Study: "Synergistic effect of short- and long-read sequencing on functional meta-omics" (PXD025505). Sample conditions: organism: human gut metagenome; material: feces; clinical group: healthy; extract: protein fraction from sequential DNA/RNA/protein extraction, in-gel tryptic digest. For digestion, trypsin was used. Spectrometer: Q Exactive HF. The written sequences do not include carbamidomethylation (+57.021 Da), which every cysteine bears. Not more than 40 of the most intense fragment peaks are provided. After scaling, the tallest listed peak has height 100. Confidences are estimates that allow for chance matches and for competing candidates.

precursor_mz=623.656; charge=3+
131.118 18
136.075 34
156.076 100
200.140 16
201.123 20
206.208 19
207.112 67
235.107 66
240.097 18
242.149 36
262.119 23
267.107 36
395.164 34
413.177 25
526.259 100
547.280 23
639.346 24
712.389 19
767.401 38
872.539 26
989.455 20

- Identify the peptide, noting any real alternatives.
  SFLQAAQQDLGALLEQH
Conf.: 99%

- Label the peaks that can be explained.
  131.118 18 ?
136.075 34 ?
156.076 100 y1
200.140 16 ?
201.123 20 ?
206.208 19 ?
207.112 67 a2
235.107 66 b2
240.097 18 ?
242.149 36 LQ internal
262.119 23 ?
267.107 36 y2-17
395.164 34 y3-18
413.177 25 y3
526.259 100 y4
547.280 23 b5
639.346 24 y5
712.389 19 ?
767.401 38 y7
872.539 26 ?
989.455 20 b9

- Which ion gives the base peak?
  m/z 526.259 is due to y4, that is, the last 4 residues (LEQH), charge 1+.

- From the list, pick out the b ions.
  b2, b5 and b9.

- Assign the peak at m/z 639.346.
  For m/z 639.346, the assignment is y5: the last 5 residues (LLEQH), charge 1+.

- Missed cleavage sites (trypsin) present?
  The peptide contains none.